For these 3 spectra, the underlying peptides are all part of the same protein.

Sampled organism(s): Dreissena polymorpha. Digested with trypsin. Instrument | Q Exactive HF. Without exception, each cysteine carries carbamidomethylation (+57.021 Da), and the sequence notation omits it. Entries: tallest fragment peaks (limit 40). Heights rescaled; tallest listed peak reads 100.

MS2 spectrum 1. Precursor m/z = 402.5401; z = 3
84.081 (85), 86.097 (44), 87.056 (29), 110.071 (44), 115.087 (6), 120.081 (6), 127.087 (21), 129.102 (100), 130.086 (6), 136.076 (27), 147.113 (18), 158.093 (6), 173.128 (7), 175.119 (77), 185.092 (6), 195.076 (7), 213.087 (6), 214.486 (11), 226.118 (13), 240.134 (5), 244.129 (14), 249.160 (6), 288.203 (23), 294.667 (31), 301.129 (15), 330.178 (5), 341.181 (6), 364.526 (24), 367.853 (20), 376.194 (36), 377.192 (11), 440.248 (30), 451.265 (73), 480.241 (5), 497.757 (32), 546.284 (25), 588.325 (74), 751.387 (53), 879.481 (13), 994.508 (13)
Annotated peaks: 84.081 [imm(K-NH3)] | 175.119 [y1] | 588.325 [y4] | 451.265 [y3] | 751.387 [y5] | 110.071 [imm(H)] | 86.097 [imm(L/I)] | 376.194 [y5++] | 497.757 [y7++] | 294.667 [y4++] | 440.248 [y6++] | 87.056 [a1] | 136.076 [imm(Y)] | 546.284 [y8++] | 364.526 [y8+++] | 288.203 [y2] | 301.129 [int. YH] | 244.129 [int. DK] | 994.508 [y7] | 879.481 [y6] | 195.076 [b2-NH3] | 185.092 [int. PD-CO] | 158.093 [y1-NH3] | 341.181 [int. PDK] | 213.087 [int. PD]
Plausible peptides:
1. NPDKYHYIR (near certain, 99%)

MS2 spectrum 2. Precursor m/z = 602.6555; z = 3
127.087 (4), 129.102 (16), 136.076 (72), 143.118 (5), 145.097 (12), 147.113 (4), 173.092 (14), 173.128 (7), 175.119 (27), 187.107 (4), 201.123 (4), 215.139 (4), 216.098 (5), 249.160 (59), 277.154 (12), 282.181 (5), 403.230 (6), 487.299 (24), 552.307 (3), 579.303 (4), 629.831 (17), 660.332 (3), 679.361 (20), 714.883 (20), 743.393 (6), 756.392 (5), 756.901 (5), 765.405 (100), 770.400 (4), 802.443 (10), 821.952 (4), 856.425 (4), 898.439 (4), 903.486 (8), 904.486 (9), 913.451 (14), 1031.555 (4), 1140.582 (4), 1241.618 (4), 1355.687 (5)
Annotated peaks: 765.405 [y14++] | 136.076 [imm(Y)] | 249.160 [a2] | 175.119 [y1] | 714.883 [y13++] | 679.361 [y12++] | 629.831 [y11++] | 913.451 [y8-NH3] | 173.092 [int. TA] | 277.154 [b2] | 145.097 [int. TA-CO] | 173.128 [int. VT-CO] | 403.230 [y3] | 743.393 [b14-NH3++] | 216.098 [int. TN] | 756.901 [y14-NH3++] | 756.392 [y14-H2O++] | 821.952 [y15++] | 215.139 [int. IT] | 1241.618 [y11-NH3] | 579.303 [y10++] | 201.123 [int. VT] | 856.425 [y7-NH3] | 1140.582 [y10-NH3] | 660.332 [y5]
Plausible peptides:
1. YITAVTNIGGRQEVER (near certain, 99%)

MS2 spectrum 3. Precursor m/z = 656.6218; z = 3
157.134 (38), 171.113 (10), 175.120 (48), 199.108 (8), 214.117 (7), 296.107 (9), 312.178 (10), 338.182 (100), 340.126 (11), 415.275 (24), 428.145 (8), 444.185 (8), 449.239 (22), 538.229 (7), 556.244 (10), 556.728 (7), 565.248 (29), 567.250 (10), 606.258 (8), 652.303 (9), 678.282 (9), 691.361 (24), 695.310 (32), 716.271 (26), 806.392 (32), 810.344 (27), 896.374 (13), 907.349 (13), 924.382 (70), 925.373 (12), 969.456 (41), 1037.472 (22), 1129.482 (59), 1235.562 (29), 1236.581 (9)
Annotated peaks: 338.182 [y2] | 924.382 [y7] | 175.120 [y1] | 695.310 [y5] | 1235.562 [y10] | 810.344 [y6] | 716.271 [b7-NH3] | 1037.472 [y8] | 907.349 [y7-NH3] | 340.126 [b4-H2O] | 567.250 [y4] | 556.244 [b6-NH3] | 171.113 [int. PT-CO] | 678.282 [y5-NH3] | 199.108 [int. PT] | 428.145 [b5-NH3]
Plausible peptides:
1. QGGDSKCPTINDQNDYR (near certain, 99%)

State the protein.
Myosin ID (DPMN_061933, A0A9D4HHM2).

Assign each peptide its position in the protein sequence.
YITAVTNIGGRQEVER (120-135), NPDKYHYIR (226-234), QGGDSKCPTINDQNDYR (235-251).

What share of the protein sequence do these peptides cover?
Covered: 42 of 1010 residues = 4%.